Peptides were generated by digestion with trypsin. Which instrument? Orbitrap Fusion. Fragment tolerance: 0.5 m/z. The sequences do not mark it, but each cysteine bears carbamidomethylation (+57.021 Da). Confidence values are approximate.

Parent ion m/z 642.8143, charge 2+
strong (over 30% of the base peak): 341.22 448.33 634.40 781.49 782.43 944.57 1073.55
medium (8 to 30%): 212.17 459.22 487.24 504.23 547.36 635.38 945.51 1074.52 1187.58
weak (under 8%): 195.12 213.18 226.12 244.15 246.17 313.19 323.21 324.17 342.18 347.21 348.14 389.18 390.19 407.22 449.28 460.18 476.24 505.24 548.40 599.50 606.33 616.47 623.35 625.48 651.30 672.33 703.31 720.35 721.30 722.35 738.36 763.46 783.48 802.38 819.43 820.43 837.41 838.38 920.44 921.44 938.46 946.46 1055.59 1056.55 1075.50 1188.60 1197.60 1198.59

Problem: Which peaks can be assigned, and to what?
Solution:
195.12  b2-NH3
212.17  b2
246.17  y2
313.19  a3
323.21  b3-H2O
324.17  b3-NH3
341.22  b3
347.21  y3
448.33  y4
449.28  y4 isotope
476.24  a4
487.24  b4-NH3
504.23  b4
505.24  b4 isotope
547.36  y5
548.40  y5 isotope
616.47  y6-H2O
623.35  a5
634.40  y6
635.38  y6 isotope
651.30  b5
720.35  b6-H2O
721.30  b6-NH3
722.35  b6-NH3 isotope
738.36  b6
763.46  y7-H2O
781.49  y7
782.43  y7 isotope
819.43  b7-H2O
837.41  b7
838.38  b7 isotope
920.44  b8-H2O
938.46  b8
944.57  y8
945.51  y8 isotope
1055.59  y9-H2O
1073.55  y9
1074.52  y9 isotope
1187.58  y10
1188.60  y10 isotope

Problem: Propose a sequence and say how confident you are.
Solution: PNEYFSVTTAR
Conf.: secure
Other contenders: none close

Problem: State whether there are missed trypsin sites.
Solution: It has none.

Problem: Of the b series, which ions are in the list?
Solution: b2, b3, b4, b5, b6, b7 and b8.

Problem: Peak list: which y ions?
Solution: y2, y3, y4, y5, y6, y7, y8, y9 and y10.